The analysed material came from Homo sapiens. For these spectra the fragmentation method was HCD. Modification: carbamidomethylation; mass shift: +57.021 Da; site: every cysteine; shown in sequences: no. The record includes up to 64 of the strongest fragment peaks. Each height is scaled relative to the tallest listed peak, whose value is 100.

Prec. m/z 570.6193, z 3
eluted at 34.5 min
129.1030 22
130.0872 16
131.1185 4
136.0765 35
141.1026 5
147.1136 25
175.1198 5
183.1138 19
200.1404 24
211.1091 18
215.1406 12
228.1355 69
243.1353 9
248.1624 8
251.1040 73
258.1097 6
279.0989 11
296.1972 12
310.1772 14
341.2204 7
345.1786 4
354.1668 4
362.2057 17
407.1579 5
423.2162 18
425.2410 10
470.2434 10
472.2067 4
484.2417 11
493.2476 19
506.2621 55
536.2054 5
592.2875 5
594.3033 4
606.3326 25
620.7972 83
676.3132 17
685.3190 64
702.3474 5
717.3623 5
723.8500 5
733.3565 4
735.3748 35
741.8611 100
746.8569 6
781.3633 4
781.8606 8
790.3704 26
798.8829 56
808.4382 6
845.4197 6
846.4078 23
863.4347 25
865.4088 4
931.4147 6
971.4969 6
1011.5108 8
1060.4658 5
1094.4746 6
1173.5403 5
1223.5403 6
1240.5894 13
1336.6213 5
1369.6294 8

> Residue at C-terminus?
K = lysine.

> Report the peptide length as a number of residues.
15 amino acid residues.

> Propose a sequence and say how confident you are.
1. INLEGGDIREESSYK, probability 99%

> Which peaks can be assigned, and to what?
y1-H2O = 129.1030, y1-NH3 = 130.0872, imm. Y = 136.0765, y1 = 147.1136, a2 = 200.1404, b2-NH3 = 211.1091, LE-CO internal = 215.1406, b2 = 228.1355, LE internal = 243.1353, SY internal = 251.1040, y2 = 310.1772, b3 = 341.2204, y4 = 484.2417, y8++ = 506.2621, y10++ = 592.2875, y11++ = 620.7972, y12-H2O++ = 676.3132, y12++ = 685.3190, y13++ = 741.8611, y14-NH3++ = 790.3704, y14++ = 798.8829, y8 = 1011.5108, y11 = 1240.5894, y12 = 1369.6294

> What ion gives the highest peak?
The ion y13++ accounts for m/z 741.8611: the last 13 residues (LEGGDIREESSYK), charge 2+.